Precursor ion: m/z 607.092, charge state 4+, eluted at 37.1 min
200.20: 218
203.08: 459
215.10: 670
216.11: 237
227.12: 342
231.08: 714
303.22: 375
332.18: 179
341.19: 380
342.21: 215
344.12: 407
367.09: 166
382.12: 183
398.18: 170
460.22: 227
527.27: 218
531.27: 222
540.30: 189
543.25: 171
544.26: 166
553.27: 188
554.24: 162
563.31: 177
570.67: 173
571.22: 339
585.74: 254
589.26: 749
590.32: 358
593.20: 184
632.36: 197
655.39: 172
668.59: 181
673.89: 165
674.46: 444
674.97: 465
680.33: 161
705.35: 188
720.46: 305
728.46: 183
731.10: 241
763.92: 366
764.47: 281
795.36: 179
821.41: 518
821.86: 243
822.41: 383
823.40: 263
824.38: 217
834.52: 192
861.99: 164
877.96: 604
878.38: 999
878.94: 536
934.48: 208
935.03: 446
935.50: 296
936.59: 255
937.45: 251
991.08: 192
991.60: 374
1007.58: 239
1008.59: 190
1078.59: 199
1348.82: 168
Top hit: TLTELILDAQEHVKNPYKGKK (99%)
Modifications: none
Calculated mass: 2424.3377 Da
Explained intensity: 26%
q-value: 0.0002
Protein: Nucleolar transcription factor 1 (UBTF, P17480)
Position in protein: 84-104
Species: Homo sapiens
Order taken from the database: T1-L2, T3-E4, Q10-K14, P16-Y17, G19-K21
Peak assignments: 332.18 -> y3, 460.22 -> y4, 720.46 -> y6, 834.52 -> y7, 728.46 -> y12++, 763.92 -> y13++, 821.41 -> y14++, 878.38 -> y15++, 585.74 -> y15+++, 934.48 -> y16++, 991.08 -> y17++, 215.10 -> b2, 540.30 -> b5-H2O, 673.89 -> b12-H2O++, 531.27 -> y9++ or b14+++

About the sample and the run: Derived from Homo sapiens. Sample details: strain: HEK293A; material: cells; genotype: co-transfected NTD-RRP1B and CTD-PP1g split TurboID; treatment: biotin labeling; time: 4 h biotin labeling; extract: streptavidin affinity purification, on-bead digestion. Digestion of the proteins employed trypsin. Peptides were fragmented with HCD and the spectra were recorded on LTQ Orbitrap. Expect fragment mass errors of up to 0.5 m/z.